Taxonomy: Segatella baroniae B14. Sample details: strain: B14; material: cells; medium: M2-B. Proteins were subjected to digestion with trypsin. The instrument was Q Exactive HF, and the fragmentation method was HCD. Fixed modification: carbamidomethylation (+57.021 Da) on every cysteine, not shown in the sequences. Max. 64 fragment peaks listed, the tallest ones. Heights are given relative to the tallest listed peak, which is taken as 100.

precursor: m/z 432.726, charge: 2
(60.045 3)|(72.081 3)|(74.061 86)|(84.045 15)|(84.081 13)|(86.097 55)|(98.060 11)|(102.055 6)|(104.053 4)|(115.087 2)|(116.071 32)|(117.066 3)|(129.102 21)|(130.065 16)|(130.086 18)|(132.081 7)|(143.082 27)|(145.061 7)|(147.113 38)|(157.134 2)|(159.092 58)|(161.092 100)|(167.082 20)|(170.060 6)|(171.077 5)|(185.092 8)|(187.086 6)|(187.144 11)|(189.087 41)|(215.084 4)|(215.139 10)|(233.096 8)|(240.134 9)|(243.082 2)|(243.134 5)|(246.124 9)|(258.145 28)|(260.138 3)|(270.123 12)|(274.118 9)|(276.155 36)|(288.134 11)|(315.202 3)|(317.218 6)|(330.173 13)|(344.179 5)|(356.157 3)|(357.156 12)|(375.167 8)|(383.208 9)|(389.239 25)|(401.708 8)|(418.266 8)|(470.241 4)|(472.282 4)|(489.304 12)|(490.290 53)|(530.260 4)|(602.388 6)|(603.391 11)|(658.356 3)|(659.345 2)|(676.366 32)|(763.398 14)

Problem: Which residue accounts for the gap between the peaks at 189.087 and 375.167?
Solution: The residue matching the gap of 186.080 is tryptophan (W), residue mass 186.079.

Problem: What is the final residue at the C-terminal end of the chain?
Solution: That is lysine (K).

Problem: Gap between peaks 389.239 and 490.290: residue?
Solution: The gap is 101.051, which matches threonine (T), residue mass 101.048.

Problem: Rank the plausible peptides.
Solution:
1. TSWTIEK | confident, 99%

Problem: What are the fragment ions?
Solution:
immonium S 60.045
a1 74.061
immonium E-H2O 84.045
immonium K-NH3 84.081
immonium L/I 86.097
immonium E 102.055
y1-H2O 129.102
y1-NH3 130.086
y1 147.113
immonium W 159.092
a2 161.092
b2-H2O 171.077
TI-CO internal 187.144
b2 189.087
TI internal 215.139
IE internal 243.134
SW-CO internal 246.124
y2-H2O 258.145
WT-CO internal 260.138
WT-H2O internal 270.123
SW internal 274.118
y2 276.155
WT internal 288.134
y5-NH3²⁺ 330.173
TIE internal 344.179
b3-H2O 357.156
b3 375.167
y3 389.239
y4 490.290
WTIE internal 530.260
y5-H2O 658.356
y5-NH3 659.345
y5 676.366
y6 763.398
Probably co-isolated: EMLATGIK (2+), giving y3 317.218, y4 418.266, y5 489.304, y6 602.388